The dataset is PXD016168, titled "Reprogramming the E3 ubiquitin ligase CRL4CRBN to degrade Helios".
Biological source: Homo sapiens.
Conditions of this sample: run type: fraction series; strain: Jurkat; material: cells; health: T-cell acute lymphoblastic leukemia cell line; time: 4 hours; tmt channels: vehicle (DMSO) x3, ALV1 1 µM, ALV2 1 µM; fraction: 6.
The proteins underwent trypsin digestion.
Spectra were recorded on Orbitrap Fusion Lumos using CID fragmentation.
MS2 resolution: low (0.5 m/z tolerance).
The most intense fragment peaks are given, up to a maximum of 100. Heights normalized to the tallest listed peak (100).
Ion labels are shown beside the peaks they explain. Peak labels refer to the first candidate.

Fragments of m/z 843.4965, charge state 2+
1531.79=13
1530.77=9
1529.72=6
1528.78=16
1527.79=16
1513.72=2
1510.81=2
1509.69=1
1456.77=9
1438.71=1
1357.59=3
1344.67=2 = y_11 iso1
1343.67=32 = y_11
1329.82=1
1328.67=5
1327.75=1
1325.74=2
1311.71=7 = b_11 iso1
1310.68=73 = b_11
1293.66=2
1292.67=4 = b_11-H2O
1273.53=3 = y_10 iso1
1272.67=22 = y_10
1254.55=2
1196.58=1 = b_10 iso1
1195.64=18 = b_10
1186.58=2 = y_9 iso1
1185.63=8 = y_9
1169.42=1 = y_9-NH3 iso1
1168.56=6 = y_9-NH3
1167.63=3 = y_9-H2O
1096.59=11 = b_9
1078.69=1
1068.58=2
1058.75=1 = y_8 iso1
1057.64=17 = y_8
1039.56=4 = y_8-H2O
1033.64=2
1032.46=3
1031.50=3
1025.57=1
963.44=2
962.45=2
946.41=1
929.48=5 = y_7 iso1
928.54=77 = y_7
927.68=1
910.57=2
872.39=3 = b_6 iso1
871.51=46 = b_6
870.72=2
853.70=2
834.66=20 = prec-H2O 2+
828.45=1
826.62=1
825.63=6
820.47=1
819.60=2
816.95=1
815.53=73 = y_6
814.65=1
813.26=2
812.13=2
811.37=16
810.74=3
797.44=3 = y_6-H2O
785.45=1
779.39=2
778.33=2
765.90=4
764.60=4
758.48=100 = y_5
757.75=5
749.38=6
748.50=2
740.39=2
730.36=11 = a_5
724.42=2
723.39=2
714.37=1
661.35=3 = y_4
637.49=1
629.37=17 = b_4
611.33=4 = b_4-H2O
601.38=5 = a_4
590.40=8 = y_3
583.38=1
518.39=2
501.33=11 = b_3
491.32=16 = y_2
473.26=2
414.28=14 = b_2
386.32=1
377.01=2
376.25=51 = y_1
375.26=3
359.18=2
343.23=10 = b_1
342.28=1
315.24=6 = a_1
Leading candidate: (tmt)-IASQELGPAVDK(tmt)
Est. probability: 99%
Not ruled out: none close
Precursor error: +1.1 ppm | Matched intensity: 78% | Bonds covered: 11 of 11 | Protein match: Protein bicaudal D homolog 2 (BICD2, Q8TD16) | Order not fixed by the main ion series: none